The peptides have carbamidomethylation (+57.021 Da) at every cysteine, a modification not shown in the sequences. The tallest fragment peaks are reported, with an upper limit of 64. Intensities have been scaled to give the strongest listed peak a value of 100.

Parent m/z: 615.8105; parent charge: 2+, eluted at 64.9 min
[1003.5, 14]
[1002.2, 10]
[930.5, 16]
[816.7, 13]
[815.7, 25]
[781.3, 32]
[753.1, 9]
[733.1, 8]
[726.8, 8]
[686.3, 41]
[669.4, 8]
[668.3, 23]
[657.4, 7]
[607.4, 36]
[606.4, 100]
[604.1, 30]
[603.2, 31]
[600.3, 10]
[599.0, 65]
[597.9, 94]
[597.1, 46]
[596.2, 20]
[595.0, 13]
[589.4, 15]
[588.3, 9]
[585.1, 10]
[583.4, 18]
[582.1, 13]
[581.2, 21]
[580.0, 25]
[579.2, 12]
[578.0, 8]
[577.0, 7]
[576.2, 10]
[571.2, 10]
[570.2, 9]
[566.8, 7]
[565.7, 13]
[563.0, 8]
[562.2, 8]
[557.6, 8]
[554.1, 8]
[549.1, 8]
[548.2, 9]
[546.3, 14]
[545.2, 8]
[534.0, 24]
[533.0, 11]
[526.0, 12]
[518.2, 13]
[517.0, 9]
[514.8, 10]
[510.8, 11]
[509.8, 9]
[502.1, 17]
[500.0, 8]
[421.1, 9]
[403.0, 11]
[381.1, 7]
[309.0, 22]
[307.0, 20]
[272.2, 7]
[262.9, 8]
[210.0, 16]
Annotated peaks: parent-18(2+) 606.4, y7 781.3, y6 668.3, a4 421.1, b2 262.9, y6 M+1 669.4, b5 562.2, y3 381.1
Ranking: {"FDSVLSSIM(ox)SK picked at isotope +1": "45%"}

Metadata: The proteins had been digested by trypsin. Method used for fragmentation: CID. Fragment m/z values are accurate only to about 0.5.